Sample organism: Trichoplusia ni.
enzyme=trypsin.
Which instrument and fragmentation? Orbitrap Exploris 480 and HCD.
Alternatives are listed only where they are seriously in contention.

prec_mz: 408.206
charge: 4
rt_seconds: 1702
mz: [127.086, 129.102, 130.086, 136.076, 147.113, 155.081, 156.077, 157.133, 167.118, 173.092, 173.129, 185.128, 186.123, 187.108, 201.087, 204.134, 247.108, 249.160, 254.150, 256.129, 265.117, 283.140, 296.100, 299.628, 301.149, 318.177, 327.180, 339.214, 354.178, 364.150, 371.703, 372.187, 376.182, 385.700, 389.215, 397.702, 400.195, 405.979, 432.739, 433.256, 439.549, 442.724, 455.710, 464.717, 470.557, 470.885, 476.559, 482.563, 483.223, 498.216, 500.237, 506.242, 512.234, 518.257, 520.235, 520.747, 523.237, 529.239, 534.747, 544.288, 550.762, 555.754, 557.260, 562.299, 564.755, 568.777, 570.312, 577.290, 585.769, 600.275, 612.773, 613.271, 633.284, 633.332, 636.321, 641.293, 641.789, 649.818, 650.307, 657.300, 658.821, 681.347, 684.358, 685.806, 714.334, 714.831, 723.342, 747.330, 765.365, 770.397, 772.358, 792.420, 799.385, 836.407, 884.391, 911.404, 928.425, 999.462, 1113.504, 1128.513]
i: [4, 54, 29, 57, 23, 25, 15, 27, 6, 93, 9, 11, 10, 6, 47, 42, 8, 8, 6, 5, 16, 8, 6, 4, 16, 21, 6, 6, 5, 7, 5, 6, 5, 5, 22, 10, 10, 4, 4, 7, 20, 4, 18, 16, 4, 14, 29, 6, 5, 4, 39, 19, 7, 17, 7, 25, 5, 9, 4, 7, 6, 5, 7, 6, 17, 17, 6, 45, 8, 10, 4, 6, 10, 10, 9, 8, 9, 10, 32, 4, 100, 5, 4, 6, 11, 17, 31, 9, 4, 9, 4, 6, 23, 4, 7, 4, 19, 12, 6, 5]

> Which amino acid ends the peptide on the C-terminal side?
That is lysine (K).

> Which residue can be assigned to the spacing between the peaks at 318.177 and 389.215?
They sit 71.038 apart, and that matches alanine (A) (residue mass 71.037).

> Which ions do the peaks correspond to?
y1-18 (129.102) | y1-17 (130.086) | immonium Y (136.076) | y1 (147.113) | a2 (157.133) | b2-18 (167.118) | int AE-28 (173.092) | b2 (185.128) | y2-18 (186.123) | y2-17 (187.108) | int AE (201.087) | y2 (204.134) | y3-17 (301.149) | y3 (318.177) | int AEY (364.150) | y4-17 (372.187) | y4 (389.215) | int YIR (433.256) | y11(3+) (439.549) | y12(3+) (482.563) | y13(3+) (506.242) | y9-17(2+) (512.234) | y5 (518.257) | y9(2+) (520.747) | int RHND (523.237) | int EYIR (562.299) | y10-17(2+) (568.777) | int YIRH (570.312) | y10(2+) (577.290) | y6 (633.284) | y11-18(2+) (649.818) | y11-17(2+) (650.307) | y11(2+) (658.821) | y12-18(2+) (714.334) | y12-17(2+) (714.831) | y12(2+) (723.342) | y7 (747.330) | y8 (884.391)

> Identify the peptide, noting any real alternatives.
LAEYIRHNDEANGK
How sure: very high

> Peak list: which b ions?
b2.

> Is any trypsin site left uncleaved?
1, on the C-terminal side of R6.